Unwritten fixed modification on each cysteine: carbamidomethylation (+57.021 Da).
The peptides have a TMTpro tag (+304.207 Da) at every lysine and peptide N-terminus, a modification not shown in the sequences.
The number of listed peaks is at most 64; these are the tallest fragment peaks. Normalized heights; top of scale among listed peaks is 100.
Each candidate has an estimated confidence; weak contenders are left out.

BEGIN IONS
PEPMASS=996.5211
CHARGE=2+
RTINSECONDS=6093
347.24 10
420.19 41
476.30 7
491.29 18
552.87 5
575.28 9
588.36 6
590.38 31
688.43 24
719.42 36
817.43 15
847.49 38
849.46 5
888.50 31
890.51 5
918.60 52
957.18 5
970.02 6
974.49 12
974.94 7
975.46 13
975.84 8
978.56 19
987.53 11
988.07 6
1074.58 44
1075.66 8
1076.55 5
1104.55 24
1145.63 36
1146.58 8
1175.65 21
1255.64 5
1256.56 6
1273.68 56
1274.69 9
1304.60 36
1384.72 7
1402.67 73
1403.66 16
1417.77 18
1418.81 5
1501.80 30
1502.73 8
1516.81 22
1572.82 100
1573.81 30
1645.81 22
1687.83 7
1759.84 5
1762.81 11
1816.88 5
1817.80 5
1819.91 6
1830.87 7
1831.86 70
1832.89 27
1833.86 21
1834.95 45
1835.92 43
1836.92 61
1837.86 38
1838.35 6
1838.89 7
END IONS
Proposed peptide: DAVEQAWAELVETAR (confidence 0.99)
Molecular formula: C81[13C]7H139N21[15N]2O29
Intensity explained: 67%
Bonds covered: 12 of 14
Protein match: Ribulose-5-phosphate 4-epimerase-related epimerase and aldolase (KY5_1763c, A0A291Q4W4)
Position in protein: 22-36
Species: Streptomyces formicae
Peak assignments: 347.24 [y3]; 420.19 [b1]; 476.30 [y4]; 491.29 [b2]; 575.28 [y5]; 590.38 [b3]; 688.43 [y6]; 719.42 [b4]; 817.43 [y7]; 847.49 [b5]; 888.50 [y8]; 890.51 [a6]; 918.60 [b6]; 987.53 [p-H2O++]; 1074.58 [y9]; 1075.66 [y9 iso1]; 1104.55 [b7]; 1145.63 [y10]; 1146.58 [y10 iso1]; 1175.65 [b8]; 1255.64 [y11-H2O]; 1256.56 [y11-NH3]; 1273.68 [y11]; 1274.69 [y11 iso1]; 1304.60 [b9]; 1384.72 [y12-H2O]; 1402.67 [y12]; 1403.66 [y12 iso1]; 1417.77 [b10]; 1418.81 [b10 iso1]; 1501.80 [y13]; 1502.73 [y13 iso1]; 1516.81 [b11]; 1572.82 [y14]; 1573.81 [y14 iso1]; 1645.81 [b12]

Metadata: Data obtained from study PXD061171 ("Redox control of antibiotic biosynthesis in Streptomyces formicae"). In terms of species, the sample is from Streptomyces formicae. Sample details: material: whole-cell biomass; medium: SFM agar; time: 5 days growth. The proteins had been digested by trypsin. MS2 spectra: CID, acquired on Orbitrap Eclipse. Fragment tolerance: 0.5 m/z.